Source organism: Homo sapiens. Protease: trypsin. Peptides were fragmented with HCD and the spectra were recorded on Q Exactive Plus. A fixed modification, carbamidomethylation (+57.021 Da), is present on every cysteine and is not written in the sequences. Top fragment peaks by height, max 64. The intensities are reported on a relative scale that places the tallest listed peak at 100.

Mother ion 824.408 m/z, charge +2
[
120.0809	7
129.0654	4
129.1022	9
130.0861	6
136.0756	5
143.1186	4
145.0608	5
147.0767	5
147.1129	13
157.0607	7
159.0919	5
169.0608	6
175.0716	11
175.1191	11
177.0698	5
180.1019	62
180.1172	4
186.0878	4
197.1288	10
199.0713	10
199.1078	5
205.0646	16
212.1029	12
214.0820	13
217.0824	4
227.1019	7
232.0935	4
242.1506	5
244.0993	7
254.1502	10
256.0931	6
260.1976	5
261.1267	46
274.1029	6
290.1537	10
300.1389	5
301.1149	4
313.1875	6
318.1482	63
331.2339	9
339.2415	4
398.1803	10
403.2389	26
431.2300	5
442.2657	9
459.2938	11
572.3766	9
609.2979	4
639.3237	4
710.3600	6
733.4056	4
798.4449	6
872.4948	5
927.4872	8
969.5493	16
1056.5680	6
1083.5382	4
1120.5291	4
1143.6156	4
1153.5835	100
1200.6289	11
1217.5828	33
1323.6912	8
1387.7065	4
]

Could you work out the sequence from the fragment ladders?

The precursor m/z of 824.408 at charge 2+ translates to a neutral mass of 1646.801 Da.

y ions in order from the C-terminus, measured from water plus a proton (19.018):
y1 147.1129: +128.0951 = K
y2 260.1976: +113.0847 = L/I
y3 331.2339: +71.0363 = A
y4 459.2938: +128.0599 = Q
y5 572.3766: +113.0828 = L/I
y7 872.4948: +300.1182 = a mass that would fit H + Y, or N + W
y8 969.5493: +97.0545 = P
y9 1056.5680: +87.0187 = S
y10 1143.6156: +87.0476 = S
y11 1200.6289: +57.0133 = G
From the last y ion to the intact peptide (MH+): 447.18 = a stretch that the mass alone does not identify

Reading from the N-terminal end, the b series starts at a proton (1.007):
b2 175.0716: +174.0643 = a mass that would fit S + S
b3 232.0935: +57.0219 = G

The complement of y 1200.6289 lies 216.09 from b 232.0935: a mass that would fit D + T, or E + S

What the steps support is <gap 174.0643>G<gap 216.09>GSSP<gap 300.1182>LQALK; they leave the rest open. Mass does not tell L from I, so L stands for either.

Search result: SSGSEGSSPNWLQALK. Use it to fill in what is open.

SS accounts for the 174.0643 gap (calc. 174.064).
SE accounts for the 216.09 gap (calc. 216.075).
NW accounts for the 300.1182 gap (calc. 300.122).
Its calculated mass is 1646.790 Da, and the precursor gives 1646.801.

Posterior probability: 99%
Peak assignments: y1-H2O at 129.1022, y1-NH3 at 130.0861, a2 at 147.0767, y1 at 147.1129, b2-H2O at 157.0607, Imm-W at 159.0919, b2 at 175.0716, b3-H2O at 214.0820, b3 at 232.0935, internal GSE-H2O at 256.0931, y2 at 260.1976, internal GSE at 274.1029, b4-H2O at 301.1149, internal LQA at 313.1875, y3 at 331.2339, internal PNW at 398.1803, y4-NH3 at 442.2657, y4 at 459.2938, y5 at 572.3766, internal PNWLQ at 639.3237, internal PNWLQA at 710.3600, y7 at 872.4948, y8 at 969.5493, y9 at 1056.5680, y10 at 1143.6156, y11 at 1200.6289
Probably mixed in: IM(+15.99)GIPEEEQM(+15.99)GLLR (2+, m/z 824.41): y1 at 175.1191, b2 at 261.1267, b3 at 318.1482, b4 at 431.2300, y6 at 733.4056, y9 at 1120.5291, y10 at 1217.5828